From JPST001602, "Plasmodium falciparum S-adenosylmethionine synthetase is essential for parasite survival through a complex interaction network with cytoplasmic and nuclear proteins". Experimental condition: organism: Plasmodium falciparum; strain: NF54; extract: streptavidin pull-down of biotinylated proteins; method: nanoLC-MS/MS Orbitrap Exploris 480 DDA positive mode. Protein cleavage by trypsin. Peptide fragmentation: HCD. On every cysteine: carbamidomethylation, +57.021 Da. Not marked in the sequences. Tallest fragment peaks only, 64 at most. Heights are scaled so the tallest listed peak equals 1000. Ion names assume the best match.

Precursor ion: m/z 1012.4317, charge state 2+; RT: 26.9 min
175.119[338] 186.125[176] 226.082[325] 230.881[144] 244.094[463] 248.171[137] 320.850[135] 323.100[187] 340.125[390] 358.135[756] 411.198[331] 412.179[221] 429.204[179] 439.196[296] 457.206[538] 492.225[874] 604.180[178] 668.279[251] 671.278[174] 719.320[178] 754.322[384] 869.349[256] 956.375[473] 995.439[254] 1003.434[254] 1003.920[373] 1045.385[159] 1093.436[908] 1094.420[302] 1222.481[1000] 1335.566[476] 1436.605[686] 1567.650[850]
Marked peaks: 175.119 = y(1), 492.225 = y(4), 754.322 = y(6), 869.349 = y(7), 956.375 = y(8), 1093.436 = y(9), 1222.481 = y(10), 1335.566 = y(11), 668.279 = y(11)++, 1436.605 = y(12), 1567.650 = y(13), 244.094 = b(2), 358.135 = b(3), 457.206 = b(4), 226.082 = b(2)-H2O, 340.125 = b(3)-H2O, 439.196 = b(4)-H2O, 671.278 = b(6)-H2O, 1003.434 = precursor-H2O++, 1003.920 = precursor-NH3++
Interpretation: ENNVMTIEHSDFDGMER
Estimated probability: 99%
Competing matches: none
PTMs: none
Elemental formula: C82H126N24O32S2
Theoretical neutral mass: 2022.8411 Da
Precursor mass error: +3.8 ppm
Explained intensity: 80%
Cleavages seen: 12 of 16
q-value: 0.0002
Neutral mass: 2022.849 Da
Order not shown by the fragments: E1-N2, F12-D13, G14-E16